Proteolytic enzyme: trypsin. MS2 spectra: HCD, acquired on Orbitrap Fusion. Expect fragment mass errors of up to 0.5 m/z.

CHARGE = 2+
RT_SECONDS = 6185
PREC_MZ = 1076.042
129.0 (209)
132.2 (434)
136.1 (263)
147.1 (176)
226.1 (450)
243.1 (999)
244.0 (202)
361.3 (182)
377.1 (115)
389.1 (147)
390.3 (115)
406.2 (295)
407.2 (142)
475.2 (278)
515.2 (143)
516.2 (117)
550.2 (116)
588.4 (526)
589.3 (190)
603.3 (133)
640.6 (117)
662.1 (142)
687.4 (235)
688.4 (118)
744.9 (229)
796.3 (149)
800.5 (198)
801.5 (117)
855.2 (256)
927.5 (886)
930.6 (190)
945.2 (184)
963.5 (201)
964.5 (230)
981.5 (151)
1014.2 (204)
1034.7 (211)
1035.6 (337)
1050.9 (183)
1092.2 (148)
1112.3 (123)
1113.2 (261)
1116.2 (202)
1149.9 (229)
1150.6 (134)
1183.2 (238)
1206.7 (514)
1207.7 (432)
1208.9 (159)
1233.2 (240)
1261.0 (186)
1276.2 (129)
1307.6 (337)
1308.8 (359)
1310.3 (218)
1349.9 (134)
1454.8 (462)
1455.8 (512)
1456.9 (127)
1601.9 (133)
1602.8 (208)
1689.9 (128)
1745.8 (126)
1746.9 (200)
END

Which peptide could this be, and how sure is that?
* NQYGSFFTGDAYLVLNTIK (99%)

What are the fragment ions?
136.1 (Imm-Y), 147.1 (y1), 226.1 (b2-NH3), 243.1 (b2), 361.3 (y3), 389.1 (b3-NH3), 406.2 (b3), 475.2 (y4), 550.2 (b5), 588.4 (y5), 589.3 (y5 isotope), 687.4 (y6), 688.4 (y6 isotope), 800.5 (y7), 801.5 (y7 isotope), 927.5 (b8-H2O), 963.5 (y8), 1034.7 (y9), 1206.7 (y11), 1207.7 (y11 isotope), 1307.6 (y12), 1454.8 (y13), 1455.8 (y13 isotope), 1601.9 (y14), 1745.8 (y16)